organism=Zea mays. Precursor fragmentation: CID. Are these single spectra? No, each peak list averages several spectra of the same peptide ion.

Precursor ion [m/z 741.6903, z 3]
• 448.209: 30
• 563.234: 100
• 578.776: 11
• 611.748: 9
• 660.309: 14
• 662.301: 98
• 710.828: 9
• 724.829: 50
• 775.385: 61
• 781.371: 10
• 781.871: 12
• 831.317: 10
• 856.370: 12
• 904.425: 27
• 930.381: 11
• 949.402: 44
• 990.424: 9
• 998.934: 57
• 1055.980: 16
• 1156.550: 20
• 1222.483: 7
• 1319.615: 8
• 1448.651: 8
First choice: LLVWDRN[Deamidated]EEYELVDGSER
Confidence: very high, 99%
Also possible: none
Modified residues: deamidation on N7
Theoretical neutral mass: 2222.0491 Da
Matched intensity: 90%
Backbone bonds with an ion: 9 of 17
Order not shown by the fragments: D5-E9, G15-R18
Fragment ions: y4+ (448.209), y5+ (563.234), b9++ (578.776), b10++ (660.309), y6+ (662.301), b11++ (724.829), y7+ (775.385), b12++ (781.371), b12++ isotope (781.871), y14++ (856.370), y8+ (904.425), y15++ (949.402), y16-NH3++ (990.424), y16++ (998.934), b9+ (1156.550), b10+ (1319.615), b11+ (1448.651)